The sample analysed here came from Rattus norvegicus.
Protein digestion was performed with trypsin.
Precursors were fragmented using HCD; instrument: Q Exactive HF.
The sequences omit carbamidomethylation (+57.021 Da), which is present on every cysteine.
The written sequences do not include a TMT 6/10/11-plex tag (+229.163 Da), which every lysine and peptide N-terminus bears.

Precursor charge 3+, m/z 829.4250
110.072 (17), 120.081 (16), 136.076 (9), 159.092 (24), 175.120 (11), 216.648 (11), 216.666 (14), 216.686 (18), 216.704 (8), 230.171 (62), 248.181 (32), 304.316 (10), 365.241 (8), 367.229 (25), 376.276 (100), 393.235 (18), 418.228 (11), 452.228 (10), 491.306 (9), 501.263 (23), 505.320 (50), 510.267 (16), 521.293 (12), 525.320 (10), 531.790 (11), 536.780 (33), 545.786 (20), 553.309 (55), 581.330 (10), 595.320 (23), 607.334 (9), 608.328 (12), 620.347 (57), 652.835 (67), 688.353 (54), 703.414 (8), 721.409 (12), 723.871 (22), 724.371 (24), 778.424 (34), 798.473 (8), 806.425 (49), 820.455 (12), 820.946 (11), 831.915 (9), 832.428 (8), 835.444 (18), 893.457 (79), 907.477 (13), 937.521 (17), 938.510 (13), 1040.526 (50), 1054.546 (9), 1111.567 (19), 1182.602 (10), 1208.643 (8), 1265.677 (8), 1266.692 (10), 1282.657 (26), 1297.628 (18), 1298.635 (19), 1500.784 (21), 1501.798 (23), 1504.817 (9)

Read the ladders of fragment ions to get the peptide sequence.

The precursor, m/z 829.4250 with charge state 3+, has neutral mass 2485.253 Da.

y ions read from the C-terminal end; the starting point is water plus a proton (19.018):
y1 376.276: +357.258 = K(+229.16)
y2 505.320: +129.044 = E
y3 620.347: +115.027 = D
y4 806.425: +186.078 = W
y5 893.457: +87.032 = S
y6 1040.526: +147.069 = F
y7 1111.567: +71.041 = A
y8 1182.602: +71.035 = A
y9 1297.628: +115.026 = D
Spacing between the final y ion and MH+: 1188.63 = an unresolved gap

b fragments, read from the N-terminus, starting with one proton (1.007):
b1 367.229: +366.222 = H with the terminal +229.16
b2 553.309: +186.080 = W
b4 778.424: +225.115 = a gap that may be P + Q (this step gives no order)
b5 835.444: +57.020 = G

Between the cleavages of b 835.444 and y 1297.628, by the precursor mass: 354.20 = an unresolved gap

From these steps alone: HW(225.115 Da)G(354.20 Da)DAAFSWDEK.

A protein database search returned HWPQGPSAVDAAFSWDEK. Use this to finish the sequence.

225.115: PQ, 225.111 by calculation
354.20: PSAV, 354.190 by calculation
Whole peptide: calculated 2485.243 Da, measured 2485.253.

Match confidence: confident, 99%
Labelled peaks:
mz,ion
376.276,y1
505.320,y2
620.347,y3
806.425,y4
893.457,y5
1040.526,y6
1111.567,y7
1182.602,y8
1297.628,y9
367.229,b1
553.309,b2
778.424,b4
835.444,b5
418.228,b5++
510.267,b7++
545.786,b8++
595.320,b9++
652.835,b10++
688.353,b11++
723.871,b12++
501.263,b7-H2O++
536.780,b8-H2O++
831.915,b14-H2O++
110.072,immonium H
120.081,immonium F
159.092,immonium W
230.171,tag ion
724.371,b12++ isotope
1298.635,y9 isotope